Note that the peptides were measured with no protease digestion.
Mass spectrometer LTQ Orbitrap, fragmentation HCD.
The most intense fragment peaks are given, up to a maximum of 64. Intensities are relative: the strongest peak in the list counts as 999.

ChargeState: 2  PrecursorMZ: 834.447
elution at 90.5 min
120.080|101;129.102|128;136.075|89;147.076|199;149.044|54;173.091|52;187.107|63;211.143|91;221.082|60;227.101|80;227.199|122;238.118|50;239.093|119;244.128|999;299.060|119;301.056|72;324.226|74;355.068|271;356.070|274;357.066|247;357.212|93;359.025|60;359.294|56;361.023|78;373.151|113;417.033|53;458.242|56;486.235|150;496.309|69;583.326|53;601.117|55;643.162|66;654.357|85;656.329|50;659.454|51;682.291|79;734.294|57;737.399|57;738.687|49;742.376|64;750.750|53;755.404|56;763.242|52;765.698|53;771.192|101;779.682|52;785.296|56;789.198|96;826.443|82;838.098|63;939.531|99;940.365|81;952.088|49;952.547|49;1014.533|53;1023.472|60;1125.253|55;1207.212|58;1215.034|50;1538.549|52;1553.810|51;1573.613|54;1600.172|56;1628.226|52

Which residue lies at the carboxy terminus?
Glutamine (Q).

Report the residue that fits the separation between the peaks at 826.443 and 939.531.
The spacing of 113.088 matches leucine or isoleucine (L/I), whose residue mass is 113.084.

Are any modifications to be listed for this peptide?
Yes, report oxidation on M11.

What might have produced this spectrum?
ATPLLMQALPM[Oxidation]GALPQ
Posterior probability: 0.99
Could also be: nothing close

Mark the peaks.
ion	m/z
y1+	147.076
b2+	173.091
y2-NH3+	227.101
y2+	244.128
internal-PLL	324.226
y3+	357.212
internal-PM[Oxidation]GA	373.151
internal-PM[Oxidation]GAL	486.235
b5+	496.309
internal-PLLMQ	583.326
internal-PLLMQA	654.357
b7-H2O+	737.399
b7+	755.404
b8+	826.443
b9+	939.531

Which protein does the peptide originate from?
HLA class II histocompatibility antigen gamma chain (CD74, P04233), residues 110 to 125.

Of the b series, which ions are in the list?
b2, b5, b7, b8 and b9.